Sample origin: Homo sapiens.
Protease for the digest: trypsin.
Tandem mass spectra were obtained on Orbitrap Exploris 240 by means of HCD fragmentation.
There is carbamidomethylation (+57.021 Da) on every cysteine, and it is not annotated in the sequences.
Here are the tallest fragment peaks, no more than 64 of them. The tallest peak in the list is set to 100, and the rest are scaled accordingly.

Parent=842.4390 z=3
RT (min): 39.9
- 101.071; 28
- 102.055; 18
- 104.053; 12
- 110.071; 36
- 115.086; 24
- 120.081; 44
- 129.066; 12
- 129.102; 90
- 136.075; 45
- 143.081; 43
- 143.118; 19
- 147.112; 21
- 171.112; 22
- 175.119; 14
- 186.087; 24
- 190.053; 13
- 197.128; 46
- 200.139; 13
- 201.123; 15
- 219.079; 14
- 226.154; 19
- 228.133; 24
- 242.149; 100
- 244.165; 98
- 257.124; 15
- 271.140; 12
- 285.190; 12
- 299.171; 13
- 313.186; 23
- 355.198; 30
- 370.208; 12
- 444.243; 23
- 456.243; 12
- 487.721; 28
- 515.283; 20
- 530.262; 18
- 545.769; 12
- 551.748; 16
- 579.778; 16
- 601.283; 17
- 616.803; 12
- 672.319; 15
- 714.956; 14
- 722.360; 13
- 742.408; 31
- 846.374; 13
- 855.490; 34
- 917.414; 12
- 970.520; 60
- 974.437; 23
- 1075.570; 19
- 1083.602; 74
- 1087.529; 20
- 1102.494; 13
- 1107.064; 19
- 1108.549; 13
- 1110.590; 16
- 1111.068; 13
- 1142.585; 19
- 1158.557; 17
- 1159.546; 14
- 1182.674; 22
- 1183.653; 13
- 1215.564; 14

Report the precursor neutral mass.
It comes to 2524.295 Da, via (m/z − 1.00728) × 3.

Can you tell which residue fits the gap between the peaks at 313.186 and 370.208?
Between the peaks lies a gap of 57.022, matching glycine (G), for which the residue mass is 57.021.

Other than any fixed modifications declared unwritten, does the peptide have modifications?
Yes, namely oxidation on M10.

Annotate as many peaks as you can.
147.112	y1
244.165	y2
444.243	y4
515.283	y5
742.408	y7
855.490	y8
970.520	y9
1083.602	y10
1182.674	y11
1107.064	y21++
1142.585	y22++
143.081	b2
242.149	b3
313.186	b4
370.208	b5
974.437	b10
487.721	b10++
1087.529	b11
1158.557	b12
579.778	b12++
672.319	b14++
129.102	y1-H2O
226.154	y2-H2O
355.198	y3-H2O
1110.590	y22-CH4SO++
115.086	a2
285.190	a4
129.066	internal AG
143.118	internal AV-CO
171.112	internal AV
186.087	internal GQ
200.139	internal QV-CO
228.133	internal QV
257.124	internal AGQ
299.171	internal NLA
456.243	internal QVLD
101.071	imm Q
102.055	imm E
104.053	imm M

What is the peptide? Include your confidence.
AAVAGEDGRM(+15.99)IAGQVLDINLAAEPK
Posterior probability: 0.99